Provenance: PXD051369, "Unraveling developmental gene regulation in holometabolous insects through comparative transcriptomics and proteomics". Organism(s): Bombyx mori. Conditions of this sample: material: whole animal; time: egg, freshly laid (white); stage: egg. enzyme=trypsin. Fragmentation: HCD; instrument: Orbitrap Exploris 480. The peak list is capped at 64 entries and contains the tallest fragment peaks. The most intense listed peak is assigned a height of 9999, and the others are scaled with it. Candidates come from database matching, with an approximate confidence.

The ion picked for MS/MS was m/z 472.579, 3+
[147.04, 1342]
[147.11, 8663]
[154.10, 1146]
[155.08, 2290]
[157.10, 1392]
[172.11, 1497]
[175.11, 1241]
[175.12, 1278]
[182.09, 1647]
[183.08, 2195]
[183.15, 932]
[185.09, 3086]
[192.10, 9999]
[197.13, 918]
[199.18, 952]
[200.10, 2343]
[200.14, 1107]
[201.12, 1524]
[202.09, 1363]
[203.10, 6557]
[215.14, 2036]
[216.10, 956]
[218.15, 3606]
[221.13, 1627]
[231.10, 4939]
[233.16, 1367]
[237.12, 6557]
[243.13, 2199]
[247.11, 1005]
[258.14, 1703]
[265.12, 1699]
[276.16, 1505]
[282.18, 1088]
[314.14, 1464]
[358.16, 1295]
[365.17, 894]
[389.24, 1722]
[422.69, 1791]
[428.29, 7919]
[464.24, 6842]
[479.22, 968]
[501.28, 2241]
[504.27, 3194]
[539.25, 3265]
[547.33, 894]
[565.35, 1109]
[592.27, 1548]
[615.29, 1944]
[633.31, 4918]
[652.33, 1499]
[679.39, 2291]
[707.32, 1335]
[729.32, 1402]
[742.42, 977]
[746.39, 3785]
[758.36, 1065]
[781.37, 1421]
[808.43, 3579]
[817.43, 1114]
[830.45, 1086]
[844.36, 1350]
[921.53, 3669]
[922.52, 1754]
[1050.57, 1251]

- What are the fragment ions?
  147.11,y1 +K
218.15,y2 +A
428.29,y4 +PL
679.39,y6 +NH
808.43,y7 +E
1050.57,y9 +EL
265.12,b2 +YT
200.14,y2-H2O
201.12,y2-NH3
247.11,b2-H2O
237.12,a2
282.18,internal PLA

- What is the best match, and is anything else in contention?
  YTTELENHPLAK
Certainty: near certain

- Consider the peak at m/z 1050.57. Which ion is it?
  Ion: y9. m/z: 1050.57. Corresponds to the last 9 residues (ELENHPLAK), charge 1+.

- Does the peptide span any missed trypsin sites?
  Count: 0.

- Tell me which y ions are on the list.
  y1, y2, y4, y6, y7 and y9.